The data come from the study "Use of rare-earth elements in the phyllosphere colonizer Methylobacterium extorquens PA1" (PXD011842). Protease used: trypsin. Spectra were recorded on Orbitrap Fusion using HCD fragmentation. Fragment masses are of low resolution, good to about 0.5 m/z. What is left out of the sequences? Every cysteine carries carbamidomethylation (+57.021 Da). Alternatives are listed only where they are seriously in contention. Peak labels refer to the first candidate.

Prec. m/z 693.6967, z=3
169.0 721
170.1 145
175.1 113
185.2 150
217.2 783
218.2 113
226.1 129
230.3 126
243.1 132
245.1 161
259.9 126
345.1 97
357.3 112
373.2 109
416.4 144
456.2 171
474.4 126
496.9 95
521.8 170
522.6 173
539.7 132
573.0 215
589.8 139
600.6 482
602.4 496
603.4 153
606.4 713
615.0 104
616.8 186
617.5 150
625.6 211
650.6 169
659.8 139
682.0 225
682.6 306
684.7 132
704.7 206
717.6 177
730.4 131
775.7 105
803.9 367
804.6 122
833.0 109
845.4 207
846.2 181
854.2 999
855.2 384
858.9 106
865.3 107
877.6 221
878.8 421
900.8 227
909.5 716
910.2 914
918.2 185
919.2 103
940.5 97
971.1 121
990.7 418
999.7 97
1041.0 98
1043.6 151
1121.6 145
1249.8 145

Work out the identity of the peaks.
  175.1 y1
  217.2 a2
  245.1 b2
  373.2 b3
  416.4 y3
  474.4 b4
  602.4 y5
  603.4 y5 13C
  625.6 y10^2+
  682.0 y11^2+
  717.6 y12^2+
  730.4 y6
  803.9 y14^2+
  854.2 y15^2+
  877.6 y7
  918.2 y16^2+
  940.5 b9-H2O
  990.7 y8
  1121.6 y9
  1249.8 y10

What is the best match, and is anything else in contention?
LMQTGDALQMLFKGEQIR - confident

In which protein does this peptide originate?
enoyl-CoA hydratase (BK022_15555, A0A1S1P2N7), residues 171 to 188 (other genes whose proteins hold it: 2).

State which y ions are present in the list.
y1, y3, y5, y6, y7, y8, y9, y10, y11, y12, y14, y15 and y16.

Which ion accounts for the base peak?
The peak at m/z 854.2 comes from y15^2+, that is, the last 15 residues (TGDALQMLFKGEQIR), charge 2+.

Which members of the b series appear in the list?
b2, b3 and b4.